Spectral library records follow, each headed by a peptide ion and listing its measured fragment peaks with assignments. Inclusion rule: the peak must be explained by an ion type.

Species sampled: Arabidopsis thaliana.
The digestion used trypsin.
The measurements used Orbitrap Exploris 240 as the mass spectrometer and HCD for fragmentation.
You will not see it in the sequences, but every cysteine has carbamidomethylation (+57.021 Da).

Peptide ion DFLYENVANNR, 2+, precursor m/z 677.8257
120.081=100 <imm. F>
136.076=23 <imm. Y>
175.120=13 <y1>
235.109=31 <a2>
263.104=38 <b2>
376.187=8 <b3>
474.250=9 <y4>
687.356=13 <y6>
816.403=21 <y7>
979.462=21 <y8>
Est. probability: 0.99

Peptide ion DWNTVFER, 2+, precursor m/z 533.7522
120.081=100 <imm. F>
159.092=49 <imm. W>
173.129=27 <int. TV-CO>
175.120=48 <y1>
201.125=14 <int. TV>
274.120=69 <a2>
277.120=10 <int. FE>
284.105=16 <b2-H2O>
302.114=25 <b2>
451.231=21 <y3>
550.300=18 <y4>
651.348=23 <y5>
747.377=11 <y6-H2O>
748.365=27 <y6-NH3>
765.389=80 <y6>
Est. probability: 0.99